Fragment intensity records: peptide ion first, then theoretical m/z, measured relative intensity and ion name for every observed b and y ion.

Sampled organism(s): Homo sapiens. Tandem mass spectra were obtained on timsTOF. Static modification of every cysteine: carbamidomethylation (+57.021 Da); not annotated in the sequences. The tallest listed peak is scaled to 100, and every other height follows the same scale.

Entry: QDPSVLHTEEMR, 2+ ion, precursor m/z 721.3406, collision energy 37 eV
(244.093,12) [b2]; (306.159,45) [y2]; (428.178,30) [b4]; (435.202,23) [y3]; (527.246,28) [b5]
(564.245,38) [y4]; (640.330,37) [b6]; (665.292,80) [y5]; (802.351,100) [y6]; (878.437,13) [b8]
(915.435,77) [y7]; (1014.504,8) [y8]; (1101.536,10) [y9]; (1198.589,25) [y10]

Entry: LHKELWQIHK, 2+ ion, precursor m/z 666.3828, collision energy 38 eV
(251.150,45) [b2]; (284.172,100) [y2]; (397.256,28) [y3]; (508.288,35) [b4]; (621.372,24) [b5]
(711.394,26) [y5]; (824.478,26) [y6]; (935.510,33) [b7]; (1048.594,38) [b8]

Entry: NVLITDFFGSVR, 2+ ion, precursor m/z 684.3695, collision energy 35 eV
(214.119,42) [b2]; (327.203,54) [b3]; (361.219,70) [y3]; (418.241,54) [y4]; (440.287,41) [b4]
(541.334,43) [b5]; (565.309,43) [y5]; (712.378,30) [y6]; (827.405,43) [y7]; (928.452,100) [y8]
(1041.536,34) [y9]; (1154.620,49) [y10]

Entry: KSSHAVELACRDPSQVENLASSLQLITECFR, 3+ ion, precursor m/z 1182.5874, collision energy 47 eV
(482.218,81) [y3]; (611.261,100) [y4]; (712.308,46) [y5]; (739.373,43) [b7]; (825.392,21) [y6]
(852.457,66) [b8]; (883.436,48) [b16(2+)]; (938.476,9) [y7]; (1096.554,73) [y19(2+)]

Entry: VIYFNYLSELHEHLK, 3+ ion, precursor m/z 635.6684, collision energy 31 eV
(213.160,51) [b2]; (260.197,42) [y2]; (376.223,42) [b3]; (526.298,13) [y4]; (553.304,75) [y9(2+)]
(634.835,7) [y10(2+)]; (663.357,32) [y5]; (691.857,55) [y11(2+)]; (765.391,54) [y12(2+)]; (776.441,24) [y6]
(846.923,100) [y13(2+)]; (903.465,51) [y14(2+)]; (992.516,51) [y8]; (1105.600,37) [y9]; (1382.706,18) [y11]

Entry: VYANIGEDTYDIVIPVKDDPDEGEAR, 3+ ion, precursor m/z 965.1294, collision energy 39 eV
(246.156,79) [y2]; (448.219,61) [b4]; (561.263,18) [y5]; (561.303,95) [b5]; (664.310,100) [y12(2+)]
(720.852,53) [y13(2+)]; (747.367,59) [b7]; (773.342,28) [y7]; (1074.011,52) [y19(2+)]; (1167.043,67) [y21(2+)]
(1167.063,61) [b21(2+)]; (1223.585,83) [y22(2+)]; (1280.606,44) [y23(2+)]; (1316.125,43) [y24(2+)]; (1397.656,45) [y25(2+)]
(1539.765,19) [y14]